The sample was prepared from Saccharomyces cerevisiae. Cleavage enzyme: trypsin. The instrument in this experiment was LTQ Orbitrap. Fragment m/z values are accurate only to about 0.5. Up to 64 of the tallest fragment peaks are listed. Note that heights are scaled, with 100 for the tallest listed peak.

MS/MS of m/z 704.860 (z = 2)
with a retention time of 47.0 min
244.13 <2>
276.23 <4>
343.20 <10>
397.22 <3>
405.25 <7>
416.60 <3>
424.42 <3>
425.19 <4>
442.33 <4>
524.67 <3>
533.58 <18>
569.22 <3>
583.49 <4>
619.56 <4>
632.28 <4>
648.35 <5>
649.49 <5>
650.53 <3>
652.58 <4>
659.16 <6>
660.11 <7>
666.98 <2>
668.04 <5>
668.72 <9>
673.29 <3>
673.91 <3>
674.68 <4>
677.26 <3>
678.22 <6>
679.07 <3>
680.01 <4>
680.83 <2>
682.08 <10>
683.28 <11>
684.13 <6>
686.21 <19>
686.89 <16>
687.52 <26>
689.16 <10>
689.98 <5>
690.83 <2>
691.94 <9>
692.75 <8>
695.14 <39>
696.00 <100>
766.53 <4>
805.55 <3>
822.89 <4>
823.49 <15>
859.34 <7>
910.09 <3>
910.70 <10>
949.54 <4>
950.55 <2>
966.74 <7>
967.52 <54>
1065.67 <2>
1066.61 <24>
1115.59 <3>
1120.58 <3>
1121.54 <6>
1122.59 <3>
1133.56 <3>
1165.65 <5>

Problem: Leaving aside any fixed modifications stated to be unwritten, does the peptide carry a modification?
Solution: Yes, specifically a heavy SILAC label on R13.

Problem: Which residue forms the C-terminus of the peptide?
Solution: Arginine [R].

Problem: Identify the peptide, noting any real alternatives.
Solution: QDVVGSGNLQETR[Label:13C(6)]
Reliability: 0.99

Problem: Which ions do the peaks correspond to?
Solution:
696.00,parent-H2O++
967.52,y9
1066.61,y10
823.49,y7
343.20,b3
910.70,y8
1165.65,y11
425.19,b4-NH3
766.53,y6
583.49,y11++
949.54,y9-H2O
442.33,b4
805.55,y7-H2O
569.22,b6-NH3
244.13,b2

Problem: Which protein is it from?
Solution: Pre-mRNA-splicing factor CWC15 (CWC15, Q03772), residues 73 to 85.